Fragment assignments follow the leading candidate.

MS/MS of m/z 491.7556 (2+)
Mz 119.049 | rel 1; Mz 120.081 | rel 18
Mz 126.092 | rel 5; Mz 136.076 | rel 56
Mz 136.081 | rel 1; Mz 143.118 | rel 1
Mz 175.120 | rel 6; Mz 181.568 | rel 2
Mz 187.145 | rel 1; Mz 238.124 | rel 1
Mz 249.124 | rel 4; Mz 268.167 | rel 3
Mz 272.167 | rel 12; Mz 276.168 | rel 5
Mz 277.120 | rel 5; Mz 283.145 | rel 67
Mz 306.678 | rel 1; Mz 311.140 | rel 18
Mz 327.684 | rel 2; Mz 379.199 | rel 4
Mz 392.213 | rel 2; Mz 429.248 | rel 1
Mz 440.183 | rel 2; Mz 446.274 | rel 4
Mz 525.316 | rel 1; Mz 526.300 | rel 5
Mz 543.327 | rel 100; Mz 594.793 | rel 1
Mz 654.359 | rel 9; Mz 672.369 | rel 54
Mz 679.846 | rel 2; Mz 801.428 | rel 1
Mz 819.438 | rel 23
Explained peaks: 543.33 y(4) | 283.15 a(2) | 136.08 Y immonium | 672.37 y(5) | 819.44 y(6) | 120.08 F immonium | 311.14 b(2) | 272.17 y(4)++ | 654.36 y(5)-H2O | 175.12 y(1) | 276.17 y(2) | 526.30 y(4)-NH3 | 277.12 FE internal | 126.09 K(ac)-NH3 immonium | 446.27 y(3) | 249.12 FE-CO internal | 268.17 PK[Acetyl] internal | 327.68 y(5)-H2O++ | 440.18 b(3) | 801.43 y(6)-H2O | 429.25 y(3)-NH3 | 525.32 y(4)-H2O | 143.12 K(ac) immonium
Interpretation: YFEPK[Acetyl]TR
Reliability: confident
Precursor mass error: +4.7 ppm; Explained intensity: 96%; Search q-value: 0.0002; Source protein: Anthranilate synthase component 1 (TRP2, P00899); Protein positions: 136-142; Organism: Saccharomyces cerevisiae; Neutral mass: 981.497 Da; Order not shown by the fragments: none

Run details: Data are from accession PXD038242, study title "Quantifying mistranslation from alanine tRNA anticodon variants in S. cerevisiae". Sample from Saccharomyces cerevisiae. Recorded for this sample: material: cells; medium: medium lacking leucine and uracil. Protease: trypsin. Instrument: Orbitrap Eclipse; fragmentation: HCD.